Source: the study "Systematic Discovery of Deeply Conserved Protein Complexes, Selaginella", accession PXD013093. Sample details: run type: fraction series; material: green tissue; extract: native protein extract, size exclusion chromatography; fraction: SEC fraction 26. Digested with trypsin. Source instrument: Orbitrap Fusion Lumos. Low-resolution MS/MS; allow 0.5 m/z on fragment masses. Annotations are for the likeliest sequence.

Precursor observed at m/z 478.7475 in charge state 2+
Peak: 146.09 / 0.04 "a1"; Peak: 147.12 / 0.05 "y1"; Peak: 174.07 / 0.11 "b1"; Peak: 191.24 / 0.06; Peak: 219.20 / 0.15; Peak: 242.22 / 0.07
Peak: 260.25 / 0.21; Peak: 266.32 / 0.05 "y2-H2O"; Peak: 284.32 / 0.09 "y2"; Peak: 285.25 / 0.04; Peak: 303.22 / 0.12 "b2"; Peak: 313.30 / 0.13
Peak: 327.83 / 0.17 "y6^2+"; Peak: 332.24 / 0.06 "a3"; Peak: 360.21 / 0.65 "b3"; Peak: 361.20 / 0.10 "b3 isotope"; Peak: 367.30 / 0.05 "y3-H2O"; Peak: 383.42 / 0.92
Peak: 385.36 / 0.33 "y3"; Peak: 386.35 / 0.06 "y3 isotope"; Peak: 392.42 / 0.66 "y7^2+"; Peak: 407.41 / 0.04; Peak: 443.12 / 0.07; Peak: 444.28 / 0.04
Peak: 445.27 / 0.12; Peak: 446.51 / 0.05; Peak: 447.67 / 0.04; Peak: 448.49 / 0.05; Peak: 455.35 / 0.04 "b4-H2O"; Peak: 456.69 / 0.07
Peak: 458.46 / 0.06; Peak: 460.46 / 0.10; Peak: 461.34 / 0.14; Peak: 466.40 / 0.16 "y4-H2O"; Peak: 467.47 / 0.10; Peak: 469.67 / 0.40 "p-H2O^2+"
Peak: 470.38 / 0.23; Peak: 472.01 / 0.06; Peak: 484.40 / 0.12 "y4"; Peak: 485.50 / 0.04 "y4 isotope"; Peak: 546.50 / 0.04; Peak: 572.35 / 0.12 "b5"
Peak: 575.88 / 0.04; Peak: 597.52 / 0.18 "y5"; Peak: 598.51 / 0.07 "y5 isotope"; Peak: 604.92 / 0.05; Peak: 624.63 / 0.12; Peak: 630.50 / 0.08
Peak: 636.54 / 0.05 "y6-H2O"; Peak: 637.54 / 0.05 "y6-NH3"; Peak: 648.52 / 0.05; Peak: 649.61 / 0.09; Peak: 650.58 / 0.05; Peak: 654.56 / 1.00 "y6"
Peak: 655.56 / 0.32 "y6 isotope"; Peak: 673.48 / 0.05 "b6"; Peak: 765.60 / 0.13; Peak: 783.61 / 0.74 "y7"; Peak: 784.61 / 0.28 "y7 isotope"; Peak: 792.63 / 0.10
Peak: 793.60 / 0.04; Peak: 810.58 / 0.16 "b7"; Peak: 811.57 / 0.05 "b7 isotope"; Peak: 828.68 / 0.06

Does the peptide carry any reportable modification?
Yes - acetylation on the N-terminus.

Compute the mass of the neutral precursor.
Mass (neutral) 955.480 Da, computed as (m/z − 1.00728) × 2.

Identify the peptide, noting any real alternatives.
[Acetyl]-MEGLVTHK [0.99]

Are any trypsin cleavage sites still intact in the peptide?
No missed cleavages.